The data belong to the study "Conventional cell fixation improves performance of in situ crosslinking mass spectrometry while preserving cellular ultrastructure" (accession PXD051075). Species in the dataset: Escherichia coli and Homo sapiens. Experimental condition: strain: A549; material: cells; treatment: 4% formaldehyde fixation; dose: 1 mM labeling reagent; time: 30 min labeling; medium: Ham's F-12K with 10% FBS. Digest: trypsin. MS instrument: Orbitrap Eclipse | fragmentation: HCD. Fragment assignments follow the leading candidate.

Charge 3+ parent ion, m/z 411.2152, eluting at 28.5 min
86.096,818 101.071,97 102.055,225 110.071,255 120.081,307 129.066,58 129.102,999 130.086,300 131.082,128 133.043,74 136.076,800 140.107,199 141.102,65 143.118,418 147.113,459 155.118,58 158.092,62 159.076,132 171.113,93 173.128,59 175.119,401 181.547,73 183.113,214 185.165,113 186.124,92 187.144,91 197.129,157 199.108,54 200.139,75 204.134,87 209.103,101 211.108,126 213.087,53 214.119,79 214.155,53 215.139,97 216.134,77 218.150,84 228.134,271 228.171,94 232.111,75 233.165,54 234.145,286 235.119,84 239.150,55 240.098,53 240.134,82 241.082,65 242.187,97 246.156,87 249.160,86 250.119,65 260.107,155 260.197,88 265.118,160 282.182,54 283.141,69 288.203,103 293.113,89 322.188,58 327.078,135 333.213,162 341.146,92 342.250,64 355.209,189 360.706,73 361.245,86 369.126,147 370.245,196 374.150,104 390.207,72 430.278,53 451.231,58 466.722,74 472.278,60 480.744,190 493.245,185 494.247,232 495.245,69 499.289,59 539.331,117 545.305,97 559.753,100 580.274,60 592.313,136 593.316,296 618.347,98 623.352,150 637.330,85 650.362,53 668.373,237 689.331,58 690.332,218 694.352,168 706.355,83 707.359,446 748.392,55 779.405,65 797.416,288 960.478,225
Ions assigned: 147.113 is y1 +K | 218.150 is y2 +A | 355.209 is y3 +H | 539.331 is y4 +K[Propionyl] | 668.373 is y5 +E | 797.416 is y6 +E | 960.478 is y7 +Y | 480.744 is y7^2+ | 159.076 is b2 +TG | 129.102 is y1-18 | 130.086 is y1-17 | 200.139 is y2-18 | 650.362 is y5-18 | 779.405 is y6-18 | 390.207 is y6-18^2+ | 131.082 is a2 | 451.231 is int EK[Propionyl]H | 580.274 is int EEK[Propionyl]H | 86.096 is imm L/I | 102.055 is imm E | 110.071 is imm H | 136.076 is imm Y
Match: TGIYEEK[Propionyl]HAK (fairly high)
Mods: propionylation on K7; Explained intensity: 38%; From protein: Calnexin (CANX, P27824); Location: 211-220; Taxon: Homo sapiens; Neutral mass: 1230.624 Da